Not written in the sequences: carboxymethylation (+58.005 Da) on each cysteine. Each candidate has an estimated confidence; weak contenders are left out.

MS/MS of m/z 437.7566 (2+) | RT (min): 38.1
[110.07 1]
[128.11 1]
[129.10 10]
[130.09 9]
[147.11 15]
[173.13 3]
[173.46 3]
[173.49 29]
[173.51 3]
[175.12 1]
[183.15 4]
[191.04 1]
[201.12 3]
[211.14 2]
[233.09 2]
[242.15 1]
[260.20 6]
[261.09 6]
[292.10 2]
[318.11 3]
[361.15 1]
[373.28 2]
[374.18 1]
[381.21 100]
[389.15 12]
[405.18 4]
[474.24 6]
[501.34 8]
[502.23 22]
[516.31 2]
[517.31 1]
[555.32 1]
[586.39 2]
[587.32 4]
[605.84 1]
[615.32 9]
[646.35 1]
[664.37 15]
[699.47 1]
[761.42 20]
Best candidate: LPM[Dioxidation]GAIIK
Match probability: 0.90
Modifications: dioxidation on M3; Elemental formula: C39H71N9O11S; Theoretical neutral mass: 873.4994 Da; Matched intensity: 82%; Backbone bonds with an ion: 6 of 7; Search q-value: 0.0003; Observed mass: 873.499 Da; Residues the ladder does not order: G4-A5
Peak labels:
mz,ion
129.10,y1-H2O
130.09,y1-NH3
147.11,y1
183.15,a2
211.14,b2
233.09,int. PM[Dioxidation]-CO
242.15,int. GAI
260.20,y2
261.09,int. PM[Dioxidation]
292.10,int. M[Dioxidation]GA
318.11,int. PM[Dioxidation]G
373.28,y3
374.18,b3
381.21,y7(2+)
389.15,int. PM[Dioxidation]GA
405.18,int. M[Dioxidation]GAI
474.24,a5
501.34,y5
502.23,b5
587.32,a6
615.32,b6
664.37,y6
761.42,y7

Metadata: The sample originates from Sus scrofa. Sample conditions: material: small intestinal submucosa; treatment: decellularized (commercial). Protein cleavage by trypsin. Data acquired on Orbitrap Fusion.